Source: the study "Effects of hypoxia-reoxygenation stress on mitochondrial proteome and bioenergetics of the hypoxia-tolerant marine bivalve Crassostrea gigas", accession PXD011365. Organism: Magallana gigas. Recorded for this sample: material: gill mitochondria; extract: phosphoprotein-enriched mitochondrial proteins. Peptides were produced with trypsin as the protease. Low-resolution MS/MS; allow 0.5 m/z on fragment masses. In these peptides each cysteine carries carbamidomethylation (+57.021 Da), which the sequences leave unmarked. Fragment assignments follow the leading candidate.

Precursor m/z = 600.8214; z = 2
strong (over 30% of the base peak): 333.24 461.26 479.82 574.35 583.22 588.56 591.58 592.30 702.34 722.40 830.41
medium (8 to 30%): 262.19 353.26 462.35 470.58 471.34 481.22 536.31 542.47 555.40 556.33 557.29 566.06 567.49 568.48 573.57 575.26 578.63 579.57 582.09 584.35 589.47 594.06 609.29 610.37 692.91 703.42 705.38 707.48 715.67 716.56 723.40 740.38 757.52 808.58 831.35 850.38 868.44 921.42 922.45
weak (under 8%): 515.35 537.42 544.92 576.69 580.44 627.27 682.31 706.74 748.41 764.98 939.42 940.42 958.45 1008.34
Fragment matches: 262.19 is y2 +SR, 333.24 is y3 +A, 461.26 is y4 +Q, 574.35 is y5 +L, 702.34 is y6 +Q, 830.41 is y7 +Q, 958.45 is y8 +Q, 479.82 is y8^2, 536.31 is y9^2 +L, 627.27 is b5, 740.38 is b6 +L, 868.44 is b7 +Q, 939.42 is b8 +A, 556.33 is y5-18, 353.26 is b3-18, 481.22 is b4-18, 609.29 is b5-18, 722.40 is b6-18, 850.38 is b7-18, 921.42 is b8-18, 591.58 is p-18^2, 462.35 is y4+i, 575.26 is y5+i, 703.42 is y6+i, 831.35 is y7+i
Sequences that fit:
  ELQQQLQASR (99%)
PTMs: none
Chemical formula: C49H85N17O18
Explained intensity: 53%
Backbone bonds with an ion: 8 of 9
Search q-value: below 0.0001